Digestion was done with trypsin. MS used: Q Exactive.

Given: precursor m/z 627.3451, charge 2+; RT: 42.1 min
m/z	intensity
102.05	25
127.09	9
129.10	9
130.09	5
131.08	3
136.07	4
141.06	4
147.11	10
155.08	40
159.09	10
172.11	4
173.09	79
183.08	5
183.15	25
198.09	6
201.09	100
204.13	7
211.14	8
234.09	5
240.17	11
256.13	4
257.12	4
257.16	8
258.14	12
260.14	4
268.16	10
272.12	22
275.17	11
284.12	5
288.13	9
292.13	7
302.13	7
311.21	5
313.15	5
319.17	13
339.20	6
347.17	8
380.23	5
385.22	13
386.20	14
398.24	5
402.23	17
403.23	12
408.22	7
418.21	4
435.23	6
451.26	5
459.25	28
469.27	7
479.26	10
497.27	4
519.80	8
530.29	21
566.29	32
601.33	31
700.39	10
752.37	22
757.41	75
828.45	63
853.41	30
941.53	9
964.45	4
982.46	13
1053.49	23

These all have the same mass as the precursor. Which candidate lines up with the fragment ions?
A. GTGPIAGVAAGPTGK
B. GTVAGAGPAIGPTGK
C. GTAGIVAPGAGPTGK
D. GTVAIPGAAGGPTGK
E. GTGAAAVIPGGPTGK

Candidate A, GTGPIAGVAAGPTGK. How many b and y ions match? 13 for A, 6 for B, 5 for C, 5 for D and 5 for E.

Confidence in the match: 99%
Fragment annotation: y1-18 129.10; y1-17 130.09; a2 131.08; b2-18 141.06; y1 147.11; b3-18 198.09; y2 204.13; internal TGP 256.13; internal GPI 268.16; b4 313.15; internal GPIA 339.20; y4 402.23; b5-18 408.22; y5 459.25; a6 469.27; b6-18 479.26; b6 497.27; y12^2 519.80; y6 530.29; y7 601.33; y8 700.39; y9 757.41; y10 828.45; y11 941.53
Likely co-fragmented peptide: AEAETWYQQK (2+), giving b2 201.09; b3 272.12; y2 275.17; y3 403.23; y4 566.29; y5 752.37; y6 853.41; y7 982.46; y8 1053.49